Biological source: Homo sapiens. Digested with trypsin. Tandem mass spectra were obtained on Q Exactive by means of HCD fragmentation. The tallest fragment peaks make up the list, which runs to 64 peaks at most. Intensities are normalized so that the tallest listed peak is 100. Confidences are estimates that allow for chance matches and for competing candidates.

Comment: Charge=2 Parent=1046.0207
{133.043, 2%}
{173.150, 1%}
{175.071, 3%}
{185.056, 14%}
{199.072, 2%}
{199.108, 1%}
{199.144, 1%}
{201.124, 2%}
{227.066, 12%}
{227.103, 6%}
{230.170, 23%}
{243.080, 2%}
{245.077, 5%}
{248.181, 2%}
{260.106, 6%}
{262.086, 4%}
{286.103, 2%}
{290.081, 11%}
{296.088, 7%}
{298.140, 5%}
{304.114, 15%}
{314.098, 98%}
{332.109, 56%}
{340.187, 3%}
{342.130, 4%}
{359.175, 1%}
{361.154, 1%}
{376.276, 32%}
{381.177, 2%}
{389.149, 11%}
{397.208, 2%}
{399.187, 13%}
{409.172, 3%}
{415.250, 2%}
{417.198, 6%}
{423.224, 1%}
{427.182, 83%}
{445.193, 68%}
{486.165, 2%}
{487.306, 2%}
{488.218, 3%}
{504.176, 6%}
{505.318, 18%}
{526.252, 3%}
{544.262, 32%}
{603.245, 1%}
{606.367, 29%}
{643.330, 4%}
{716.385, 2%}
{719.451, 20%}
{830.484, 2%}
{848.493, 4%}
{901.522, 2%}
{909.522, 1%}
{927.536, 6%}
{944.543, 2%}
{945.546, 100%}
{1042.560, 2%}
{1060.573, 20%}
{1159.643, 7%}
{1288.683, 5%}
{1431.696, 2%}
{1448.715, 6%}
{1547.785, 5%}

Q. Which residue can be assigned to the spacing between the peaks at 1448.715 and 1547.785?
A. It works out to 99.070, which fits valine (V) (residue mass 99.068).

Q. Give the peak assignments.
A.
* 133.043 = imm C(cam)
* 199.108 = internal PE-CO
* 199.144 = internal VV
* 201.124 = internal SL
* 227.066 = b2-H2O
* 227.103 = internal PE
* 230.170 = tag ion
* 245.077 = b2
* 260.106 = internal VC(+57.02)
* 262.086 = internal C(+57.02)E-CO
* 290.081 = internal C(+57.02)E
* 304.114 = a3
* 314.098 = b3-H2O
* 332.109 = b3
* 340.187 = internal PEL
* 342.130 = internal DPE
* 359.175 = internal VVC(+57.02)
* 376.276 = y1
* 389.149 = internal VC(+57.02)E
* 417.198 = a4
* 427.182 = b4-H2O
* 445.193 = b4
* 487.306 = y2-H2O
* 488.218 = internal VVC(+57.02)E
* 504.176 = internal C(+57.02)EVD
* 505.318 = y2
* 526.252 = b5-H2O
* 544.262 = b5
* 606.367 = y3
* 643.330 = b6
* 719.451 = y4
* 830.484 = y5-H2O
* 848.493 = y5
* 927.536 = y6-H2O
* 945.546 = y6
* 1042.560 = y7-H2O
* 1060.573 = y7
* 1159.643 = y8
* 1288.683 = y9
* 1431.696 = y10-NH3
* 1448.715 = y10
* 1547.785 = y11

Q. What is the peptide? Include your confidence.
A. (+42.01)-SDSLVVC(+57.02)EVDPELTEK(+229.16)
Probability: 99%
Not ruled out: none

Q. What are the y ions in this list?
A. y1, y2, y3, y4, y5, y6, y7, y8, y9, y10 and y11.

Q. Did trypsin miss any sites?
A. There are none.